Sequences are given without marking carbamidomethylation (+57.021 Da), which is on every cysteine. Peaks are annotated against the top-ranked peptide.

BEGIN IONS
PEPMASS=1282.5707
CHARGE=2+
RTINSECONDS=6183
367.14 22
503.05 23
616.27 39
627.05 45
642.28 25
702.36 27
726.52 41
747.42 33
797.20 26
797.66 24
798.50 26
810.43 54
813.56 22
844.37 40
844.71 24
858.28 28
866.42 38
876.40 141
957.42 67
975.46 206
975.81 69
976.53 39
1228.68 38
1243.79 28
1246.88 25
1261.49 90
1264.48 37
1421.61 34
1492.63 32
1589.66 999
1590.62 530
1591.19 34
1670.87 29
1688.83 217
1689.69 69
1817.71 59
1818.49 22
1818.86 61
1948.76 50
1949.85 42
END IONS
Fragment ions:
810.43: y(6)
1261.49: y(10)
1421.61: y(11) +C
1492.63: y(12) +A
1589.66: y(13) +P
1688.83: y(14) +V
1817.71: y(15) +E
1948.76: y(16) +M
503.05: b(5)
616.27: b(6) +L
747.42: b(7) +M
876.40: b(8) +E
975.46: b(9) +V
702.36: y(11)-H2O(2+)
1670.87: y(14)-H2O
858.28: b(8)-H2O
957.42: b(9)-H2O
1590.62: y(13) iso1
1689.69: y(14) iso1
1949.85: y(16) iso1
Peptide: ACSLALMEVPACNSSYTEEYIR
Est. probability: 90%
Formula: C108H170N28O38S3 | Matched intensity: 80% | Bond coverage: 9 of 21 | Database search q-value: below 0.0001 | Taxon: Prymnesium parvum | Measured neutral mass: 2563.127 Da | Order not fixed by the main ion series: A1-A5, N13-Y16, T17-R22

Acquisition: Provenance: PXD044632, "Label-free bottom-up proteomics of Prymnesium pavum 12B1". Species of origin: Prymnesium parvum. Conditions of this sample: strain: 12B1; material: lyophilized cell pellet; extract: tryptic peptides (urea/SDS lysate). Protease: trypsin. The peptide ions were fragmented by CID; the mass spectrometer was Orbitrap Fusion. Fragment m/z values are accurate only to about 0.5.